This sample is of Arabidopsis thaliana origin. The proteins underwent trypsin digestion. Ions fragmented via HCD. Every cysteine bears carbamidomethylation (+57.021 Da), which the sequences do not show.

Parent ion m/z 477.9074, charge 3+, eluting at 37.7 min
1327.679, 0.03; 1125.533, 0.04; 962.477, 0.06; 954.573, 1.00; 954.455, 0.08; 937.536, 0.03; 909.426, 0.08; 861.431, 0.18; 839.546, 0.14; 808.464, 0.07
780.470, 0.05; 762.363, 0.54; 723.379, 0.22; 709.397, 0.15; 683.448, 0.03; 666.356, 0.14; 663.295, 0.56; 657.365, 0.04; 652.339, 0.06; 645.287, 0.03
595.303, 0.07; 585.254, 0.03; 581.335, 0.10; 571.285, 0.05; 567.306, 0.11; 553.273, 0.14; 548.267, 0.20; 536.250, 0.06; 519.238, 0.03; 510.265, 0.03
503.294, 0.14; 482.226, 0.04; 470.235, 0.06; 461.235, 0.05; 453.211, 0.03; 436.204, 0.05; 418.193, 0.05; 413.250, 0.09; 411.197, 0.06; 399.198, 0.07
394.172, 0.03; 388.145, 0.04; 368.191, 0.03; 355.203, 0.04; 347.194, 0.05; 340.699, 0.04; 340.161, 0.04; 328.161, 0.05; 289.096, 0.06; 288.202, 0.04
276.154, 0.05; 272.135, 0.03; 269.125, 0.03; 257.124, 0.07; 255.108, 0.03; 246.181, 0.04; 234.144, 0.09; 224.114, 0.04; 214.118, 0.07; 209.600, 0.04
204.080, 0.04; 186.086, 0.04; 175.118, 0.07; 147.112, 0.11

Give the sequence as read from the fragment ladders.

The precursor m/z of 477.9074 at charge 3+ translates to a neutral mass of 1430.700 Da.

Series: y; read from: C-terminus; start: water plus a proton (19.018):
y1 147.112: +128.094 = K
y2 276.154: +129.042 = E
y3 347.194: +71.040 = A
y4 461.235: +114.041 = N
y5 548.267: +87.032 = S
y6 663.295: +115.028 = D
y7 762.363: +99.068 = V
y8 861.431: +99.068 = V
y9 962.477: +101.046 = T
What remains between the final y ion and the whole peptide (MH+)? 469.23 = a gap that this step does not resolve

Start at 1.007 (a proton) and follow the b series from the N-terminus:
b 214.118: +213.111 = a gap that fits G + R, or N + V (order open)
b 399.198: +185.080 = a gap that fits A + N, or G + Q (order open)
b 470.235: +71.037 = A
b 571.285: +101.050 = T

Reading, N- to C-terminus: [213.111 Da][185.080 Da]ATVVDSNAEK (unresolved stretches are given as masses).

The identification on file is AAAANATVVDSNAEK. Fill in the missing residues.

The gap of 213.111 is AAA, calculated 213.111.
The gap of 185.080 is AN, calculated 185.080.
Total: 1430.700 Da calculated, 1430.700 Da from the precursor.

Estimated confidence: confident, 99%
Peak assignments: {"y6": 663.295, "y7": 762.363, "y5": 548.267, "y8": 861.431, "b7-H2O": 553.273, "y1": 147.112, "b11-NH3": 954.455, "b5": 399.198, "b3": 214.118, "AAN internal": 257.124, "y9": 962.477, "b6": 470.235, "b8-H2O": 652.339, "AAAN internal": 328.161, "y4": 461.235, "y2": 276.154, "b7": 571.285, "y3": 347.194, "DSNA internal": 388.145, "b6-NH3": 453.211, "y6-H2O": 645.287}